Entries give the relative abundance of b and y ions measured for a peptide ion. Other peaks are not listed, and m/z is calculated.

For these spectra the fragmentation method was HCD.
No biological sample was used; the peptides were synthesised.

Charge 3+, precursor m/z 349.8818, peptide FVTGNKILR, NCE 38
(175.119 999) [y1]
(247.144 50) [b2]
(265.195 70) [y4^2+]
(288.203 759) [y2]
(322.216 60) [y5^2+]
(350.727 130) [y6^2+]
(401.287 909) [y3]
(529.382 490) [y4]
(643.425 220) [y5]
(700.446 400) [y6]
(801.494 160) [y7]

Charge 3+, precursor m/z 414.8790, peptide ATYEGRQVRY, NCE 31
(173.092 90) [b2]
(182.081 60) [y1]
(338.182 20) [y2]
(389.720 280) [y6^2+]
(437.251 10) [y3]
(454.241 649) [y7^2+]
(535.773 999) [y8^2+]
(565.309 20) [y4]
(586.296 450) [y9^2+]

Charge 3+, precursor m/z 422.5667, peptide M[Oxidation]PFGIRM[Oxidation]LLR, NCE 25
(175.119 40) [y1]
(245.095 40) [b2]
(288.203 30) [y2]
(352.715 50) [y5^2+]
(392.164 30) [b3]
(409.257 60) [y6^2+]
(437.768 999) [y7^2+]
(511.302 460) [y8^2+]
(548.323 20) [y4]
(559.829 809) [y9^2+]

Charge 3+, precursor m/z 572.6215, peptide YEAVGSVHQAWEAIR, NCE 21
(293.113 290) [b2]
(364.150 100) [b3]
(463.219 40) [b4]
(505.762 20) [y8^2+]
(598.812 20) [y10^2+]
(627.323 310) [y11^2+]
(674.362 10) [y5]
(676.857 210) [y12^2+]
(712.376 999) [y13^2+]
(745.399 20) [y6]
(776.897 110) [y14^2+]
(873.458 10) [y7]

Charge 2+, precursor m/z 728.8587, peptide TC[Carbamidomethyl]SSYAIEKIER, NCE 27
(175.119 285) [y1]
(262.086 606) [b2]
(304.162 107) [y2]
(349.118 107) [b3]
(417.246 143) [y3]
(436.150 36) [b4]
(545.341 214) [y4]
(554.803 71) [y9^2+]
(598.320 321) [y10^2+]
(599.213 36) [b5]
(670.250 71) [b6]
(674.383 500) [y5]
(678.335 428) [y11^2+]
(783.334 71) [b7]
(787.467 464) [y6]
(858.504 642) [y7]
(1021.568 357) [y8]
(1108.600 392) [y9]
(1153.556 71) [b10]
(1195.632 999) [y10]
(1282.598 71) [b11]

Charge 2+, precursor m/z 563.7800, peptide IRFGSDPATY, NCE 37
(182.081 360) [y1]
(283.129 220) [y2]
(338.674 30) [b6^2+]
(387.201 30) [b7^2+]
(561.314 40) [b5]
(676.341 999) [b6]
(773.394 50) [b7]
(844.431 200) [b8]
(945.479 20) [b9]

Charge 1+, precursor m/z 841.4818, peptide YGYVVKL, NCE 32
(221.092 110) [b2]
(260.197 360) [y2]
(359.265 210) [y3]
(384.155 999) [b3]
(458.334 40) [y4]
(483.224 480) [b4]
(582.292 90) [b5]
(621.397 30) [y5]
(678.419 10) [y6]
(710.387 20) [b6]

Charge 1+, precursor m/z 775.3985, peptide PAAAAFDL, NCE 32
(169.097 380) [b2]
(240.134 999) [b3]
(247.129 70) [y2]
(311.171 909) [b4]
(382.208 549) [b5]
(394.197 50) [y3]
(465.234 10) [y4]
(529.277 100) [b6]
(536.271 10) [y5]
(644.304 120) [b7]

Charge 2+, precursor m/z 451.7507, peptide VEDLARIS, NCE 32
(219.134 80) [y2]
(229.118 240) [b2]
(342.687 10) [b6^2+]
(344.145 90) [b3]
(375.235 60) [y3]
(446.272 220) [y4]
(559.356 360) [y5]
(674.383 999) [y6]
(684.367 40) [b6]
(803.426 500) [y7]

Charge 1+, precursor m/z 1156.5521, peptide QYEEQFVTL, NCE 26
(233.150 61) [y2]
(292.129 111) [b2]
(421.172 182) [b3]
(479.286 50) [y4]
(550.214 504) [b4]
(607.345 81) [y5]
(678.273 515) [b5]
(825.341 868) [b6]
(924.410 999) [b7]
(1025.457 313) [b8]